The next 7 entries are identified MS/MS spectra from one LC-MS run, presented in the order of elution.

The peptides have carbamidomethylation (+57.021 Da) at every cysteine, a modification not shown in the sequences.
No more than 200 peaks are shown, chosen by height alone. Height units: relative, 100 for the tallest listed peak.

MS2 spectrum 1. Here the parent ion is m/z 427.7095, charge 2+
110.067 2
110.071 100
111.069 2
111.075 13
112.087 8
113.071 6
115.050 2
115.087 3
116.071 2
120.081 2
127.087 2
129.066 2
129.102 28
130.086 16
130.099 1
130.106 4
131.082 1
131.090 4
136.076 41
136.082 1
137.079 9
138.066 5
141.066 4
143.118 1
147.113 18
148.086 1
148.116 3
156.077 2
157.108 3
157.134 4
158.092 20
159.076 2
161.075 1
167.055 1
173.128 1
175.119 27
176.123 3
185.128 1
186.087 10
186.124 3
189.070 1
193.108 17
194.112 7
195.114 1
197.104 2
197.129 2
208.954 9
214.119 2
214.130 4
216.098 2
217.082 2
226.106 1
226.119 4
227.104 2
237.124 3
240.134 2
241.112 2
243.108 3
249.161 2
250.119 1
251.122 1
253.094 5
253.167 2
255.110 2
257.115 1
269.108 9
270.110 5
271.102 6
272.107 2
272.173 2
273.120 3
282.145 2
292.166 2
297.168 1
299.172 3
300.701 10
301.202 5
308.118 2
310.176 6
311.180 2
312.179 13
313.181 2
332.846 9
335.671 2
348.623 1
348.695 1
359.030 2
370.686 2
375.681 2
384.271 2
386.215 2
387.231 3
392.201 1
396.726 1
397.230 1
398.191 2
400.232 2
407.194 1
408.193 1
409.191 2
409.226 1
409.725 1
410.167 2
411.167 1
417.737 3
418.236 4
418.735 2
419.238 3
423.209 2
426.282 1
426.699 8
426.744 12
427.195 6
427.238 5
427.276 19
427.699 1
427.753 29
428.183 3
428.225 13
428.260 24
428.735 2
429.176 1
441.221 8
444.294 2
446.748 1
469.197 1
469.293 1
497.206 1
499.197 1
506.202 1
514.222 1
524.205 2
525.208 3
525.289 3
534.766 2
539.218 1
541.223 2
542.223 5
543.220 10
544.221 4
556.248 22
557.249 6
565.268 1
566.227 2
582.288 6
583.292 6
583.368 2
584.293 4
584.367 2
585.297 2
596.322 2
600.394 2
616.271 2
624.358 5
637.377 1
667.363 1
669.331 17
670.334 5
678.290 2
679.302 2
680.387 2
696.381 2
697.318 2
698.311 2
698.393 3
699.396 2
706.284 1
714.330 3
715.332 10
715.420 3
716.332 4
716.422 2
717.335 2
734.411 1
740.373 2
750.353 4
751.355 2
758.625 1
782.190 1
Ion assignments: y1 175.119, y2 312.179, y3 441.221, y4 556.248, y5 669.331, y6 740.373, y6++ 370.686, b2 186.087, b3 299.172, y1-H2O 157.108, y3-H2O 423.209, y4-NH3 539.218, b3-NH3 282.145, a2 158.092, Imm-H 110.071, Imm-R-NH3 112.087, Imm-H 13C 111.075, y1 13C 176.123, y2 13C 313.181, y4 13C 557.249, y5 13C 670.334
Possible sequences: {"NAIDEHR": "high, 99%"}
Modified residues: none
Elemental formula: C34H55N13O13

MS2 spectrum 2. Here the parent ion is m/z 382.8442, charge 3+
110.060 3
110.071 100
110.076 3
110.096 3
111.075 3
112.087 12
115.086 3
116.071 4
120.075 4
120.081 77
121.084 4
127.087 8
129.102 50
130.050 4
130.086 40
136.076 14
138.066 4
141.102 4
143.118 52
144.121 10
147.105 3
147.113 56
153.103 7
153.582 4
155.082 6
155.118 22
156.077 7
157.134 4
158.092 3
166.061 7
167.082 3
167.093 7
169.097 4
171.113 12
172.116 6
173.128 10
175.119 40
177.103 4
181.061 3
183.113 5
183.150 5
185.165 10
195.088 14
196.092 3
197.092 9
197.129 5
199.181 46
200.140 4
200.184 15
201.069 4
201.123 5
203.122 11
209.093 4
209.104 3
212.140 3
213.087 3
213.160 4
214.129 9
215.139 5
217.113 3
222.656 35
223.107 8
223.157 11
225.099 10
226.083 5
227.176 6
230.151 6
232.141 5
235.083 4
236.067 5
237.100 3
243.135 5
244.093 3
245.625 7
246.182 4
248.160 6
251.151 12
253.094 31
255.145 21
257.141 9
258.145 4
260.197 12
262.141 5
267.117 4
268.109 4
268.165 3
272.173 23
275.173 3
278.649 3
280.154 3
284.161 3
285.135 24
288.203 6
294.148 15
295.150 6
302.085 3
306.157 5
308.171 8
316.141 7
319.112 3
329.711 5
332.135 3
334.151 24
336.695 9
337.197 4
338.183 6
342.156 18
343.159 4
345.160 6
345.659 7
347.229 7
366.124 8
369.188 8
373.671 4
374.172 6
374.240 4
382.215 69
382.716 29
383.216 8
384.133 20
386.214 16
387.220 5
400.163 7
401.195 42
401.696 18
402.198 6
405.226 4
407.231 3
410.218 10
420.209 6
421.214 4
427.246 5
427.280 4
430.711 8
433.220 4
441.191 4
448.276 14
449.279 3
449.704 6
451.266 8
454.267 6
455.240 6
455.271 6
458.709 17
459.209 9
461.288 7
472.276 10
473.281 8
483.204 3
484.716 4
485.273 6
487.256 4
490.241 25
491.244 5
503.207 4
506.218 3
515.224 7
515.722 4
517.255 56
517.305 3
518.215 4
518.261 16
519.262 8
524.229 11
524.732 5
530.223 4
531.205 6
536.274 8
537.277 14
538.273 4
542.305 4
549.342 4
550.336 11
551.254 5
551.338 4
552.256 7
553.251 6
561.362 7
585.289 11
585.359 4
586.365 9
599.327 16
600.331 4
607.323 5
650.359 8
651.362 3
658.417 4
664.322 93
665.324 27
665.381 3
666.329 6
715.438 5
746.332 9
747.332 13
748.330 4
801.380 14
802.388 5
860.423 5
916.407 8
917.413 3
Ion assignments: y1 175.119, y2 272.173, y3 386.214, y4 517.255, y5 664.322, y6 801.380, y6++ 401.195, y7 916.407, y7++ 458.709, y8++ 524.229, b4 483.204, y1-NH3 158.092, y2-NH3 255.145, y3-NH3 369.188, y7-H2O++ 449.704, y8-H2O++ 515.224, a2 203.122, internal-MDH 384.133, internal-DHF 400.163, internal-MDHF 531.205, Imm-H 110.071, Imm-R-NH3 112.087, Imm-F 120.081, Imm-H 13C 111.075, Imm-F 13C 121.084, y3 13C 387.220, y6++ 13C 401.696, y6++ 13C2 402.198, y7++ 13C 459.209, y8-H2O++ 13C 515.722, y4 13C 518.261, y4 13C2 519.262, y8++ 13C 524.732, y5 13C 665.324, y5 13C2 666.329, y6 13C 802.388, y7 13C 917.413
Possible sequences: {"VMDHFMNPR": "high, 99%"}
Modified residues: none
Elemental formula: C49H75N15O13S2

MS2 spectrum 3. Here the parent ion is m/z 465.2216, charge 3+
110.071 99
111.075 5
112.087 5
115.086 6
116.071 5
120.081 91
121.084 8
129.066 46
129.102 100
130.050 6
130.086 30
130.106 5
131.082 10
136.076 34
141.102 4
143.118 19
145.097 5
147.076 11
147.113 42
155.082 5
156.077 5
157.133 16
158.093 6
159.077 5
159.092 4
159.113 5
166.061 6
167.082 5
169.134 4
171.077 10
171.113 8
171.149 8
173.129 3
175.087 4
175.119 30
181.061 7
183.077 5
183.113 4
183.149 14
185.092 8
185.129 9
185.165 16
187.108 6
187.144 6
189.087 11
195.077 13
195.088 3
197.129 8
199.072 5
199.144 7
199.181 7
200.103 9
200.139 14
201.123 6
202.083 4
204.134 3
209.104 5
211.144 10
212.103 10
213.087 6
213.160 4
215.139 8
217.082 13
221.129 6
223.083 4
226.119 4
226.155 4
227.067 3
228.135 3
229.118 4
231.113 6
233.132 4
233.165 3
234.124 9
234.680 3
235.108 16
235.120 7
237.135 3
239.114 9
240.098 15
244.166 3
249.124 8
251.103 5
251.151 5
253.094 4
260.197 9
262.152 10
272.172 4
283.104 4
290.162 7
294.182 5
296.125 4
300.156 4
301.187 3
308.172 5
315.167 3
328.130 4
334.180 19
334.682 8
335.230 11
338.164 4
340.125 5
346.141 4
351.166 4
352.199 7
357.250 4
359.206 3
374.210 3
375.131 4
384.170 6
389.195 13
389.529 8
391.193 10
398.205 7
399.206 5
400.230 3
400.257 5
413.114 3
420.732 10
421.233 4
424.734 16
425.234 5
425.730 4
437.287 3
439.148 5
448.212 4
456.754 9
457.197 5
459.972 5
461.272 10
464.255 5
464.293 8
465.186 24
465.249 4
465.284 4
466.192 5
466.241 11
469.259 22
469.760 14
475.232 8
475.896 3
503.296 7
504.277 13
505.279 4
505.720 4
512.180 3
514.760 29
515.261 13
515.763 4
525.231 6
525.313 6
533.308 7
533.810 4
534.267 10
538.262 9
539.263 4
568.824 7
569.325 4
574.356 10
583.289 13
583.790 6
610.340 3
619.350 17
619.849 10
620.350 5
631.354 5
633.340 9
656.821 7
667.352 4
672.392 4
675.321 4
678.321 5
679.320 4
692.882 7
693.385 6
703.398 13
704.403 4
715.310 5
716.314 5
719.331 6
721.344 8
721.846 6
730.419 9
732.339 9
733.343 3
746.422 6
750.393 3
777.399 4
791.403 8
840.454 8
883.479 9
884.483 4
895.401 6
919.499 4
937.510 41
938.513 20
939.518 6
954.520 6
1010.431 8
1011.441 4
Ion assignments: y1 175.119, y3++ 226.119, y4 538.262, y5 675.321, y5++ 338.164, y6 732.339, y7 895.401, y7++ 448.212, y8 1010.431, y8++ 505.720, b2 200.103, b7 719.331, y1-NH3 158.093, y6-NH3 715.310, b2-NH3 183.077, internal-AID 300.156, Imm-H 110.071, Imm-R-NH3 112.087, Imm-F 120.081, Imm-Y 136.076, Imm-H 13C 111.075, Imm-F 13C 121.084, y4 13C 539.263, y6 13C 733.343, y8 13C 1011.441
Possible sequences: {"AQAIDYGHSFER": "high, 99%"}
Modified residues: none
Elemental formula: C61H88N18O20
Likely interfering peptide: EQTDFTAKPHELSNIK/4 at m/z 465.24, with y1 147.113, y2 260.197, y4 461.272, y5 574.356, y6 703.398, y7 840.454, y8 937.510

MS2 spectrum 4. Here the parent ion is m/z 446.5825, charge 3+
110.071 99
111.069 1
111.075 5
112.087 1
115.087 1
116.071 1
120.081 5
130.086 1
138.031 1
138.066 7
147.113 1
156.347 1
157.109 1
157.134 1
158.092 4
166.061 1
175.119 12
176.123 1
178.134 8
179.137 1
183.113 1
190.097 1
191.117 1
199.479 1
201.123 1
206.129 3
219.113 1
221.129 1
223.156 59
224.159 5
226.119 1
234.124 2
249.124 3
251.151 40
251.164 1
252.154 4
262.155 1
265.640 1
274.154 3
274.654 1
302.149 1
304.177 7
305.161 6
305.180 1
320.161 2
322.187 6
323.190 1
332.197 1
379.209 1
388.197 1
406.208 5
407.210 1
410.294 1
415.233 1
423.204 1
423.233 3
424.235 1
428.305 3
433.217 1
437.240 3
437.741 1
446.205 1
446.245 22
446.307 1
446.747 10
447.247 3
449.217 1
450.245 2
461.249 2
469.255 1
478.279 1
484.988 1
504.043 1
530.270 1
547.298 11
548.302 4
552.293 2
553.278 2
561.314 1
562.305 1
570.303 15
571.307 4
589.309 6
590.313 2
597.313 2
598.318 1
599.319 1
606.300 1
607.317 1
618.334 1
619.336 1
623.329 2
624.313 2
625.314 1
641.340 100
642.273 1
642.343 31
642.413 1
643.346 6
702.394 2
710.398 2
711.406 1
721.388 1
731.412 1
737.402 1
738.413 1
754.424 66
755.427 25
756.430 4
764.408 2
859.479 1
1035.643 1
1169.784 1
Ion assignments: y1 175.119, y2 322.187, y3 450.245, y4 547.298, y4++ 274.154, y5 618.334, y6 731.412, y7 859.479, b5 607.317, y1-H2O 157.109, y1-NH3 158.092, y2-H2O 304.177, y2-NH3 305.161, y3-NH3 433.217, y4-NH3 530.270, y4-NH3++ 265.640, b4-H2O 461.249, b5-H2O 589.309, b6-H2O 702.394, a2 201.123, internal-LHQ 379.209, internal-VLHQ 478.279, Imm-H 110.071, Imm-R-NH3 112.087, Imm-F 120.081, Imm-H 13C 111.075, y1 13C 176.123, y4++ 13C 274.654, y2-H2O 13C 305.180, y2 13C 323.190, y4 13C 548.302, b5-H2O 13C 590.313, y5 13C 619.336
Possible sequences: {"EVLHQLAPQFR": "high, 99%"}
Modified residues: none
Elemental formula: C61H96N18O16
Likely interfering peptide: HLAFTFR/2 at m/z 446.25, with b2 251.151, y3 423.233, b4 469.255, b5 570.303, y5 641.340, y6 754.424

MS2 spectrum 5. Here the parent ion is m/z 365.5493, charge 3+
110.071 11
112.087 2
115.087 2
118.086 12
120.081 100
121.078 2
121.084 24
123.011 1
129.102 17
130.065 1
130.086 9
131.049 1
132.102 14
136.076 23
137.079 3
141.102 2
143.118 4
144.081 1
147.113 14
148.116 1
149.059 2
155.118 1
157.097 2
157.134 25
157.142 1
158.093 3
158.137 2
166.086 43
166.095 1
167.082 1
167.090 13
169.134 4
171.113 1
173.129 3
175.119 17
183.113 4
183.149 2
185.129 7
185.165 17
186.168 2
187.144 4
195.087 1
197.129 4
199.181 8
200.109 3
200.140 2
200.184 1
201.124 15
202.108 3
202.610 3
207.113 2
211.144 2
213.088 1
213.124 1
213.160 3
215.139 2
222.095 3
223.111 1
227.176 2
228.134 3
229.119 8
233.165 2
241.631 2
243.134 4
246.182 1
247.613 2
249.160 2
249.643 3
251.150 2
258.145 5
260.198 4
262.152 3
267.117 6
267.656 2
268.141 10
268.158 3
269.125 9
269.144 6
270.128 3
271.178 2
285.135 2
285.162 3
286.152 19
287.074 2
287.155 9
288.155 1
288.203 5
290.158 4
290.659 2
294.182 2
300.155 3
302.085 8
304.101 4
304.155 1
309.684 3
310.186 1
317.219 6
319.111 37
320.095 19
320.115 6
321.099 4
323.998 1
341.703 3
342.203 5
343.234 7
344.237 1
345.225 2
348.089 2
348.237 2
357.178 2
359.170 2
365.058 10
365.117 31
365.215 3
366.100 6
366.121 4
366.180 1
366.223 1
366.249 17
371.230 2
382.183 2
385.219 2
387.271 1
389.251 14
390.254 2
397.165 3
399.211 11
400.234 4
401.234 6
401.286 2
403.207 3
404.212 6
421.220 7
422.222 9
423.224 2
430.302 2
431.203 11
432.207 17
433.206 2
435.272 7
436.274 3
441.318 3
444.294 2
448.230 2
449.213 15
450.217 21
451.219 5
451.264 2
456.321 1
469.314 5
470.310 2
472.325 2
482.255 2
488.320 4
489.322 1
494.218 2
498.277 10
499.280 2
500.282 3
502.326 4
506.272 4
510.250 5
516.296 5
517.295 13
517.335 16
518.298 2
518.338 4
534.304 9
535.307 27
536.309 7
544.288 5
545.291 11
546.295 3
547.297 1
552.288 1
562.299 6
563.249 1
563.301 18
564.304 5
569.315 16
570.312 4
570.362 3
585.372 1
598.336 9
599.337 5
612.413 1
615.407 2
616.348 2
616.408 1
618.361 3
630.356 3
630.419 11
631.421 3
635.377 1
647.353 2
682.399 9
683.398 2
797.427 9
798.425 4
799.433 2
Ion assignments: y1 175.119, y2 262.152, y3 399.211, y3++ 200.109, y4 498.277, y4++ 249.643, y5 569.315, y5++ 285.162, y6 682.399, y6++ 341.703, y7 797.427, b2 185.129, y1-NH3 158.093, y3-NH3 382.183, y5-NH3 552.288, a2 157.134, Imm-H 110.071, Imm-R-NH3 112.087, a2 13C 158.137, y4 13C 499.280, y6 13C 683.398, y7 13C 798.425, y7 13C2 799.433
Possible sequences: {"ALLDLAVHSR": "fairly high, 90%"}
Modified residues: none
Elemental formula: C48H83N15O14

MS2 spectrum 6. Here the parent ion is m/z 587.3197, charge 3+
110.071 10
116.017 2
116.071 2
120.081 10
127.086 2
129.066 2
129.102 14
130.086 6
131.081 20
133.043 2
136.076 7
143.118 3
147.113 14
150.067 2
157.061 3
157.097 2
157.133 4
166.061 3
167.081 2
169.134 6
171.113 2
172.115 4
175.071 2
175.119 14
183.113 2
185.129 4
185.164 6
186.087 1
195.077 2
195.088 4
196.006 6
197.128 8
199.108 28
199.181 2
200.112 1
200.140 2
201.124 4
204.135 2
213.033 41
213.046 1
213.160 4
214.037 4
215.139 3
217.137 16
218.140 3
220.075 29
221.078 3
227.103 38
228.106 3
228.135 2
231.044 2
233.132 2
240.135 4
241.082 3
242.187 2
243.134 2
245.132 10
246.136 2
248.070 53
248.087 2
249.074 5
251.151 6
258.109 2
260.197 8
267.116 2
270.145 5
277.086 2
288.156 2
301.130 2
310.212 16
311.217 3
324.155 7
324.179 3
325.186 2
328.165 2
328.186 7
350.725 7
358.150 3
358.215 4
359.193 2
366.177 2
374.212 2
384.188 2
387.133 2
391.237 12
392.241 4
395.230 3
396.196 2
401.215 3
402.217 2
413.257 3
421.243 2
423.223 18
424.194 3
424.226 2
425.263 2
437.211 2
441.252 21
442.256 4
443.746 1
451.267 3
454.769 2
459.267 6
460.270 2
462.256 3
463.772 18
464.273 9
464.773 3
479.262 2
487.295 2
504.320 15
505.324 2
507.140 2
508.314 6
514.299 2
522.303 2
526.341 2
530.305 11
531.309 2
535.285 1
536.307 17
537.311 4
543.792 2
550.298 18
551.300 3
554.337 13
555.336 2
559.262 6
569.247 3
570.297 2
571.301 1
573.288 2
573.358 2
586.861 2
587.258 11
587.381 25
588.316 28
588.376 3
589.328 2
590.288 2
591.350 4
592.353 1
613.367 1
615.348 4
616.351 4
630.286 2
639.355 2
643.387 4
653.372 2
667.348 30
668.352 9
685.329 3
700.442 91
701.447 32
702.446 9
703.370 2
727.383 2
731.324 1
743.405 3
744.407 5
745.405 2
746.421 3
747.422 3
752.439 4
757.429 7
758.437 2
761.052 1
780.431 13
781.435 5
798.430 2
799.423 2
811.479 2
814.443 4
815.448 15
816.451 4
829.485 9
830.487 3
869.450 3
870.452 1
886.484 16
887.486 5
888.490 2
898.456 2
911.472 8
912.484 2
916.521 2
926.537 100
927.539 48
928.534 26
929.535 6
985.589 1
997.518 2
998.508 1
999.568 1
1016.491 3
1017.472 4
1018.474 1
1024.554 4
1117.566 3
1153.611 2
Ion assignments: y1 175.119, y4 459.267, y5 530.305, y6 643.387, y7 757.429, y8++ 443.746, b2 251.151, b4 479.262, b4++ 240.135, b5 550.298, b6++ 324.179, b7 746.421, b10 1117.566, y8-NH3 869.450, a4 451.267, a5 522.303, Imm-H 110.071, y4 13C 460.270, y5 13C 531.309, b5 13C 551.300, b7 13C 747.422, y7 13C 758.437, y8-NH3 13C 870.452
Possible sequences: {"IHLDAPVQENLANVAR": "fairly high, 90%"}
Modified residues: none
Elemental formula: C76H126N24O24
Likely interfering peptide: SCPEPVIMIK/2 at m/z 587.30, with y1 147.113, b2 248.070, y2 260.197, y3 391.237, y4 504.320, y6 700.442, y7 829.485, y8 926.537

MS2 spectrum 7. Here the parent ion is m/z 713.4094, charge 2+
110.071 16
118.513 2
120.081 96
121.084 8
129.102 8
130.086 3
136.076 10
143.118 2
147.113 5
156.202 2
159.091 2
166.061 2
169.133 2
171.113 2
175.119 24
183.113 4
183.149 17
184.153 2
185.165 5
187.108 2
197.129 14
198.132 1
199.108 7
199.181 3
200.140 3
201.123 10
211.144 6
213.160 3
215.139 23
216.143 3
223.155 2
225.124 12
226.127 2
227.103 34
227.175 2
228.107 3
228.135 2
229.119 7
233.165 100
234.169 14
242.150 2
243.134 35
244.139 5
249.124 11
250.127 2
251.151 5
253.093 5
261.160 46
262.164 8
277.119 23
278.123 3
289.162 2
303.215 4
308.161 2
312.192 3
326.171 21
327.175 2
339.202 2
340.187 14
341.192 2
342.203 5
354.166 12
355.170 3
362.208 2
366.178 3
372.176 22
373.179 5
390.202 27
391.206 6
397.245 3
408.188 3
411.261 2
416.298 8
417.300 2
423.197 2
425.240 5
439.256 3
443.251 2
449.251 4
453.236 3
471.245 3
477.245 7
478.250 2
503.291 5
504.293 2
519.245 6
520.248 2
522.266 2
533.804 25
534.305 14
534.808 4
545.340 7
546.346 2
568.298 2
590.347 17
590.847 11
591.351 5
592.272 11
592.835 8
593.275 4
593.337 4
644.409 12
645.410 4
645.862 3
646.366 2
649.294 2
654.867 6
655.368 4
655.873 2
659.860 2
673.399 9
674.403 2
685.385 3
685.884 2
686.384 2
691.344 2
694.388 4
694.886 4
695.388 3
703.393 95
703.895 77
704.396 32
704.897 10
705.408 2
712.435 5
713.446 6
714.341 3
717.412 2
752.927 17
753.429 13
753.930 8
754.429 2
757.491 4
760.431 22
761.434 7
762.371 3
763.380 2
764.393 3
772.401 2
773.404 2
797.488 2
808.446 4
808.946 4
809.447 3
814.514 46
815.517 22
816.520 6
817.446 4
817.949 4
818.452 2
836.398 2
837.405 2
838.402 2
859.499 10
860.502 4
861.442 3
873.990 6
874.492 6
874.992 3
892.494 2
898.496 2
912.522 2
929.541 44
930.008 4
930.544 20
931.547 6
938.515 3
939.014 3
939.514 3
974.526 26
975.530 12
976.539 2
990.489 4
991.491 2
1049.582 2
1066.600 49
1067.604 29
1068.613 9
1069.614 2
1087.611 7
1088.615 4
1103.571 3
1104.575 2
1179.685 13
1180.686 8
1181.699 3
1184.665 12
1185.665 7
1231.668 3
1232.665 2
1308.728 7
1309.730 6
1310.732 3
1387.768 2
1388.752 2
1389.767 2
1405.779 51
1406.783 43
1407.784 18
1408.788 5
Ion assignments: y1 175.119, y2 289.162, y4 503.291, y6 673.399, y7 760.431, y8 859.499, y9 974.526, y10 1087.611, y11 1184.665, y11++ 592.835, b3 242.150, b4 339.202, y4 13C 504.293, y11++ 13C 593.337, y6 13C 674.403, y7 13C 761.434, y8 13C 860.502, y9 13C 975.530, y9 13C2 976.539, y10 13C 1088.615, y11 13C 1185.665
Possible sequences: {"AGLPIDVSGLTINR": "fairly high, 90%"}
Modified residues: none
Elemental formula: C62H108N18O20

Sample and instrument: The digest was prepared with trypsin. MS2 spectra: HCD, acquired on Orbitrap Exploris 480.